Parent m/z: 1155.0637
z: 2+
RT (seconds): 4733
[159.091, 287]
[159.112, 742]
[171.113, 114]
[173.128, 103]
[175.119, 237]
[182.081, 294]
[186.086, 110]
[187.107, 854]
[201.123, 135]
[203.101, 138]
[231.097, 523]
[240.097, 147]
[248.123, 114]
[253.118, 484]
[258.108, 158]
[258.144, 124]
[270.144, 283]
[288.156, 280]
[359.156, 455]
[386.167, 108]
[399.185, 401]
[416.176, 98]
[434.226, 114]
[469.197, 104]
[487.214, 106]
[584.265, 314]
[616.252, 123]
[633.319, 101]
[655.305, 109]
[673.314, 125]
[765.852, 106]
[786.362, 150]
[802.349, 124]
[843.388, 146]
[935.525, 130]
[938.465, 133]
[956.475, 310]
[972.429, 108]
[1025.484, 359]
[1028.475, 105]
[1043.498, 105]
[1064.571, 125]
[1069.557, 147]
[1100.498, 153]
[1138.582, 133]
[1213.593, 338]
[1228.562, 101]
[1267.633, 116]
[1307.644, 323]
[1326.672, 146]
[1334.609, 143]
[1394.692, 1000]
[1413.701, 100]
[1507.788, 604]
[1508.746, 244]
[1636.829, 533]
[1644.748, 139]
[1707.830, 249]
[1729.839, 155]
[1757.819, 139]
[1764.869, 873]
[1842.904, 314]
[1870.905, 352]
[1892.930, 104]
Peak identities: y1 +Y at 182.081, y2 +A at 253.118, y8 at 935.525, y9 +E at 1064.571, y11 +NE at 1307.644, y12 +S at 1394.692, y13 +L at 1507.788, y14 +E at 1636.829, y15 +A at 1707.830, y16 +G at 1764.869, y17 +Q at 1892.930, b2 +SV at 187.107, b3 +T at 288.156, b7 at 673.314, b8 +E at 802.349, b14++ at 765.852, b15 +N at 1644.748, b16 +L at 1757.819, b17 +L at 1870.905, y17-NH3++ at 938.465, b3-H2O at 270.144, b4-H2O at 399.185, b6-H2O at 584.265, b7-H2O at 655.305, a2 at 159.112, a16 at 1729.839, a17 at 1842.904, int. VA at 171.113, int. VT-CO at 173.128, int. QG at 186.086, int. VT at 201.123, int. TE-CO at 203.101, int. TE at 231.097, int. EQ-H2O at 240.097, int. EQ at 258.108, int. SVA at 258.144, int. TEQ at 359.156, int. EQGA at 386.167, int. TEQG at 416.176
Candidates, best first:
* SVTEQGAELSNEERNLLSVAY - secure, 99%
Mods: none; Formula: C97H157N27O38; Monoisotopic mass: 2308.1183 Da; Matched intensity: 74%; Bonds covered: 17 of 20; From protein: 14-3-3 protein zeta/delta (YWHAZ, P63104); Organism: Homo sapiens; Neutral mass: 2308.113 Da

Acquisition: Taxonomy: Homo sapiens. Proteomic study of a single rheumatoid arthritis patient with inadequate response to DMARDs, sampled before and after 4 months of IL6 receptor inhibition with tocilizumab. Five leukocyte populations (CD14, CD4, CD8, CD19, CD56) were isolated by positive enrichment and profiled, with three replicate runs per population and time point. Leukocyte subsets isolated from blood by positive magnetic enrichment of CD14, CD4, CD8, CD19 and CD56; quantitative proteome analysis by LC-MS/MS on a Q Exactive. Sample details: clinical group: rheumatoid arthritis; material: CD4+ T cells; treatment: tocilizumab; time: 4 months; method: LC-MS/MS Q Exactive. Precursor fragmentation: HCD.